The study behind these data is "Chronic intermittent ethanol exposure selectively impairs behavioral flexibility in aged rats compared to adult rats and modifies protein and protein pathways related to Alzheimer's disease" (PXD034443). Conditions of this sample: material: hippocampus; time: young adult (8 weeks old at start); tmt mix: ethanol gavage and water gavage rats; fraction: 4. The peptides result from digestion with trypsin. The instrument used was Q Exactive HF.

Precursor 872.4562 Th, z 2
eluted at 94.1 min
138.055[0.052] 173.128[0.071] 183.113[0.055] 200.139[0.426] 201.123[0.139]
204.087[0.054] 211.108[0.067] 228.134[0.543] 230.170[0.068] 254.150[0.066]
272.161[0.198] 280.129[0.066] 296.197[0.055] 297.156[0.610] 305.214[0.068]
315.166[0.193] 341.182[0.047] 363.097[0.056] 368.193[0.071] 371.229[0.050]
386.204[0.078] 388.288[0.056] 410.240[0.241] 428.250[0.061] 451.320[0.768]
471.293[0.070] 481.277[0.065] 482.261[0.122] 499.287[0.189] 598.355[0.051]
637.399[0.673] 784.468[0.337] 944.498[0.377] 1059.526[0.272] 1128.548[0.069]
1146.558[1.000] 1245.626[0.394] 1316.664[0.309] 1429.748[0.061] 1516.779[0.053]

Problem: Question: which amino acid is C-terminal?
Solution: Lysine, symbol K.

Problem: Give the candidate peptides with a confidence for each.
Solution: NLSLAVSDC(+57.02)FWK(+304.21)
Estimated probability: 99%

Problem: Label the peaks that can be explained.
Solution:
173.128	int LS-CO
183.113	int LS-H2O
200.139	a2
201.123	int LS
211.108	b2-NH3
228.134	b2
254.150	int SLA-H2O
272.161	int SLA
297.156	b3-H2O
305.214	tag ion
315.166	b3
363.097	int SDC(+57.02)
371.229	int SLAV
410.240	b4-H2O
428.250	b4
451.320	y1
471.293	a5
481.277	b5-H2O
482.261	b5-NH3
499.287	b5
598.355	b6
637.399	y2
784.468	y3
944.498	y4
1059.526	y5
1128.548	y6-H2O
1146.558	y6
1245.626	y7
1316.664	y8
1429.748	y9
1516.779	y10